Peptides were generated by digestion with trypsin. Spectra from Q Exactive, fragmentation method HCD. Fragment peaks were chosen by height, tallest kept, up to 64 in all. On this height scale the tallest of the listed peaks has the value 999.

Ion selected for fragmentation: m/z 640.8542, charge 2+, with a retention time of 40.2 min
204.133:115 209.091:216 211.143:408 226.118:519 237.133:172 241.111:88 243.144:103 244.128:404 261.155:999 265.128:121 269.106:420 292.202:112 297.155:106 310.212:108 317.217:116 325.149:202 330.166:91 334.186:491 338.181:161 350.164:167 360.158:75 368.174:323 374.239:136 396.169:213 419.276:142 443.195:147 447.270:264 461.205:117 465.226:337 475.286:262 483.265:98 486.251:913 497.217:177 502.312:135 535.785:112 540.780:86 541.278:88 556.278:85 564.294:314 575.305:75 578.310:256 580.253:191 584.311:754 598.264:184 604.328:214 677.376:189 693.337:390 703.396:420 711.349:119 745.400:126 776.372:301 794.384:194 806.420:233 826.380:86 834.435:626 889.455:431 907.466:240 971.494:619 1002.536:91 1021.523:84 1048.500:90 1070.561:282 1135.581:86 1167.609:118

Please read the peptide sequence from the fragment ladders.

Precursor record: m/z 640.8542 | charge 2+ | neutral mass 1279.694 Da.

y ladder, read from the C-terminal end, beginning with water plus a proton (19.018):
y2 261.155: +242.137 = possibly E + L/I, or K + N
y3 374.239: +113.084 = L/I
y4 475.286: +101.047 = T
y5 604.328: +129.042 = E
y6 703.396: +99.068 = V
y7 834.435: +131.039 = M
y8 971.494: +137.059 = H
y9 1070.561: +99.067 = V
y10 1167.609: +97.048 = P
Last y -> MH+ (whole peptide): 113.09 = L/I

b-ion series, N-terminus onward, starting at 1.007 (a proton):
b2 211.143: +210.136 = possibly L/I + P
b3 310.212: +99.069 = V
b4 447.270: +137.058 = H
b5 578.310: +131.040 = M
b6 677.376: +99.066 = V
b7 806.420: +129.044 = E
b8 907.466: +101.046 = T
Gap between the last b ion and the whole peptide (MH+, less water): 355.22 = a gap that this step does not resolve

So far the sequence reads LPVHMVETL[242.137], with masses in place of the unread parts. Leu and Ile weigh the same, so both are written L.

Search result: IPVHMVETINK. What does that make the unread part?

NK weighs 242.138, for the gap of 242.137.
Calculated mass 1279.696 Da; observed 1279.694 Da.

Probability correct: 99%
Marked peaks:
m/z 261.155: y2
m/z 374.239: y3
m/z 475.286: y4
m/z 604.328: y5
m/z 703.396: y6
m/z 834.435: y7
m/z 971.494: y8
m/z 486.251: y8^2+
m/z 1070.561: y9
m/z 535.785: y9^2+
m/z 1167.609: y10
m/z 584.311: y10^2+
m/z 211.143: b2
m/z 310.212: b3
m/z 447.270: b4
m/z 578.310: b5
m/z 677.376: b6
m/z 806.420: b7
m/z 907.466: b8
m/z 243.144: y2-H2O
m/z 244.128: y2-NH3
m/z 575.305: y10-H2O^2+
m/z 292.202: b3-H2O
m/z 889.455: b8-H2O
m/z 1002.536: b9-H2O
m/z 419.276: a4
m/z 237.133: int. VH
m/z 241.111: int. HM-CO
m/z 269.106: int. HM
m/z 330.166: int. VET
m/z 334.186: int. PVH
m/z 360.158: int. MVE
m/z 368.174: int. VHM
m/z 461.205: int. MVET
m/z 465.226: int. PVHM
m/z 497.217: int. HMVE
m/z 564.294: int. PVHMV
m/z 693.337: int. PVHMVE